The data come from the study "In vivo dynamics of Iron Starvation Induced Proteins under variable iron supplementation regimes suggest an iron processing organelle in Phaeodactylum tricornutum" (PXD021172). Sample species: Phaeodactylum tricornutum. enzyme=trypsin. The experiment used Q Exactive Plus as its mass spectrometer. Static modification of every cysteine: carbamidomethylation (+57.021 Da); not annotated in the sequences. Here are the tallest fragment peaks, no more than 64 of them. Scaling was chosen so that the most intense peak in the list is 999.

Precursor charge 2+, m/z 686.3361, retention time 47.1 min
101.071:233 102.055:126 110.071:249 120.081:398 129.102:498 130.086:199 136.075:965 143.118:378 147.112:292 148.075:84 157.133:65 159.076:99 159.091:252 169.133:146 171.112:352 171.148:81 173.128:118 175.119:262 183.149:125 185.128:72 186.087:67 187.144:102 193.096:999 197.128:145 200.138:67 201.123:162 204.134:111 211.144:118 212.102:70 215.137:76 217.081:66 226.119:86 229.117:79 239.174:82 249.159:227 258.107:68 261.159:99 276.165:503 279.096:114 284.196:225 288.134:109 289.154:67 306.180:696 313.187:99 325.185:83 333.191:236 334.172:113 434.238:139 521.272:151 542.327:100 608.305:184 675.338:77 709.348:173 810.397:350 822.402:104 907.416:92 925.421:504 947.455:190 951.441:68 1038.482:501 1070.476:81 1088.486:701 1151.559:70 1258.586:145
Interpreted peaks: 147.11 = y1 | 333.19 = y2 | 434.24 = y3 | 521.27 = y4 | 608.31 = y5 | 709.35 = y6 | 810.40 = y7 | 925.42 = y8 | 1088.49 = y9 | 1258.59 = y11 | 171.11 = b2 | 284.20 = b3 | 129.10 = y1-H2O | 130.09 = y1-NH3 | 907.42 = y8-H2O | 1070.48 = y9-H2O | 143.12 = a2 | 217.08 = int. DT | 279.10 = int. YD | 288.13 = int. TW | 136.08 = imm. Y | 159.09 = imm. W
Top hit: LGIYDTTSSTWK
Confidence: fairly high
Mods: none
Chemical formula: C62H94N14O21
Calculated mass: 1370.6718 Da
Mass error: -10.3 ppm
Intensity explained: 46%
Cleavages seen: 11 of 11
From protein: Phytase-like domain-containing protein (PHATRDRAFT_47612, B7G4A0)
Protein positions: 615-626
Species: Phaeodactylum tricornutum
Neutral mass: 1370.658 Da
Order not fixed by the main ion series: none